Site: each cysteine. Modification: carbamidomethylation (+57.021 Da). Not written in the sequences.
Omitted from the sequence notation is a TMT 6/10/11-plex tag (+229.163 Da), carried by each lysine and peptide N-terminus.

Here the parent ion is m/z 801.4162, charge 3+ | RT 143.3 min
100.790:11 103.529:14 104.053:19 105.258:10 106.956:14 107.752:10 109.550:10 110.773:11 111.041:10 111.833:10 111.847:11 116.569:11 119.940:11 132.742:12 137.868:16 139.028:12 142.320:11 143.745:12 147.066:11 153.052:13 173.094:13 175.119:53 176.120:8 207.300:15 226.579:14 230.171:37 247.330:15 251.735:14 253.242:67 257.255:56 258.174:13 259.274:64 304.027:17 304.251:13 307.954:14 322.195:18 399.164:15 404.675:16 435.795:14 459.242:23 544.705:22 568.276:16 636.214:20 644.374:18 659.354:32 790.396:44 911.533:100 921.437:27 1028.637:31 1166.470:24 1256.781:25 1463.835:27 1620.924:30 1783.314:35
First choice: NDVTMMVGEERPGIGGELLR, probability 0.90
PTMs: only the fixed ones; Molecular formula: C98[13C]4H173N28[15N]O33S2; Theoretical neutral mass: 2401.2297 Da; Precursor mass error: -1.2 ppm; Share of listed intensity explained: 30%; Cleavages seen: 7 of 19; Protein: EF-hand domain-containing family member C2 (MGAL_10B086786, A0A8B6FB46); Taxon: Mytilus galloprovincialis
Assigned peaks: 104.053 -> M immonium | 175.119 -> y1 | 230.171 -> whole tag | 459.242 -> b2 | 644.374 -> y6 | 659.354 -> b4 | 790.396 -> b5 | 911.533 -> y9 | 921.437 -> b6

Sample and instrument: Material from Mytilus galloprovincialis was analysed. Conditions of this sample: run type: fraction series; material: gills; mixed conditions: control, solvent control (acetone) and TDCPP 10 µg/L at 7 and 28 days; extract: high pH reversed-phase peptide fraction; fraction: fraction 3. The sample was digested using trypsin. Instrument of acquisition: LTQ Orbitrap Elite.